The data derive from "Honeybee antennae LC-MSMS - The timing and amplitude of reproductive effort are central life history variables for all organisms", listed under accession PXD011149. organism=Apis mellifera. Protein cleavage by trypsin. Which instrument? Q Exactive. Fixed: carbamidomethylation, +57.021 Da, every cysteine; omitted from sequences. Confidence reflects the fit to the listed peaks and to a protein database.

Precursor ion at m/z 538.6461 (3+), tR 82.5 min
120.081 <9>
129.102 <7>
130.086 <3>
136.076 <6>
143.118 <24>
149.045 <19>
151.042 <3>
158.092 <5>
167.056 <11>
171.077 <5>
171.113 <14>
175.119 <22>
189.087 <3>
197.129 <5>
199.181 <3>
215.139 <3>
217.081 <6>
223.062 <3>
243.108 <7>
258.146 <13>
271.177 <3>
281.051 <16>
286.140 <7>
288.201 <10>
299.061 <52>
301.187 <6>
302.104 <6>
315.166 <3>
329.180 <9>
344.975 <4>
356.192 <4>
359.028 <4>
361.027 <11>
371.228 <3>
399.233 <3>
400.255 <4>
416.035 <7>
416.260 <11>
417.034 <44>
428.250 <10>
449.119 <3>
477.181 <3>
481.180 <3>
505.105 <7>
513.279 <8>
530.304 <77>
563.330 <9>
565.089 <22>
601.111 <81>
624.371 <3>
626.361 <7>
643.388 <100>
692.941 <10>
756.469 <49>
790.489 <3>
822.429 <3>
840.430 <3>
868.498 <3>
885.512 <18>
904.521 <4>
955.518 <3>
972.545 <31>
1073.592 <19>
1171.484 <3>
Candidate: VASGILTSEILNQLR (prob. 0.99)
PTMs: none; Theoretical neutral mass: 1612.9148 Da; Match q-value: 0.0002; Taxon: Apis mellifera
Annotation: a2 at 143.118, y1-17 at 158.092, int TS-18 at 171.077, b2 at 171.113, y1 at 175.119, int TS at 189.087, int LT-18 at 197.129, int LT at 215.139, int SE at 217.081, int NQ at 243.108, b3 at 258.146, y2-17 at 271.177, y2 at 288.201, b4 at 315.166, int ASGI at 329.180, int LNQ at 356.192, int SGIL at 371.228, y3-17 at 399.233, a5 at 400.255, y3 at 416.260, b5 at 428.250, y4-17 at 513.279, y4 at 530.304, b7-18 at 624.371, y5-17 at 626.361, y5 at 643.388, y6 at 756.469, y7 at 885.512, y8-17 at 955.518, y8 at 972.545, y9 at 1073.592